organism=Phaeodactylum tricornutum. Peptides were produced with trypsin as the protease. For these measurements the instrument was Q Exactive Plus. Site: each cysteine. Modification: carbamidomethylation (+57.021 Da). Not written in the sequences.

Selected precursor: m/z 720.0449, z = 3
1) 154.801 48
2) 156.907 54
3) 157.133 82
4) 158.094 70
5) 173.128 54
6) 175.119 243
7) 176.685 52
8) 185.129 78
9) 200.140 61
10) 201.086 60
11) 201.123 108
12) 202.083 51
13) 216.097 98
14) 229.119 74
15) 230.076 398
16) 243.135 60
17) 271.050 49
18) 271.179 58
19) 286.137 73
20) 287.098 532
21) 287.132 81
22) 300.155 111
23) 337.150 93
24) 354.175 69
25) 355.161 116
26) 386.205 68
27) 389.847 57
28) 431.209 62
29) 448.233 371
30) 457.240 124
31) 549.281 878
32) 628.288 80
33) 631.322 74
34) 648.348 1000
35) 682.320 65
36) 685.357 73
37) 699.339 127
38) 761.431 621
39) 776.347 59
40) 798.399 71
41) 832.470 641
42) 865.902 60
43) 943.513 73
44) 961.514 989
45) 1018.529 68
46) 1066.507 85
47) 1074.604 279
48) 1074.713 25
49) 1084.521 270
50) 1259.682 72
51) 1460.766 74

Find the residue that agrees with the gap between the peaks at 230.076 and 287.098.
Spacing 57.022 -> glycine (G), residue mass 57.021.

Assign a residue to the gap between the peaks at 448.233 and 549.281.
The interval measures 101.048 and matches threonine (T), residue mass 101.048.

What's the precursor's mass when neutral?
Using (m/z − 1.00728) × 3, the mass is 2157.113 Da.

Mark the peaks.
y1 +R = 175.12, y3 +CL = 448.23, y4 +T = 549.28, y5 +V = 648.35, y6 +I = 761.43, y7 +A = 832.47, y8 +E = 961.51, y9 +I = 1074.60, y11 +NA = 1259.68, b2 +DN = 230.08, b3 +G = 287.10, b6 +IDL = 628.29, b7 +A = 699.34, b8 +V = 798.40, b11 +TNA = 1084.52, y1-NH3 = 158.09, y2-NH3 = 271.18, y3-NH3 = 431.21, y5-NH3 = 631.32, y8-H2O = 943.51, b11-H2O = 1066.51, a2 = 202.08, internal-LA-CO = 157.13, internal-VT-CO = 173.13, internal-LA = 185.13, internal-EA = 201.09, internal-VT = 201.12, internal-TN = 216.10, internal-ID = 229.12, internal-IE = 243.14, internal-GID = 286.14, internal-TNA = 287.13, internal-DLA = 300.16, internal-AVTN = 386.21

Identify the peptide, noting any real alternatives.
DNGIDLAVTNAIEAIVTCLR
Estimated confidence: very strong, 99%

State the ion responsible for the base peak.
What appears at m/z 648.348 is y5, namely the last 5 residues (VTCLR), charge 1+.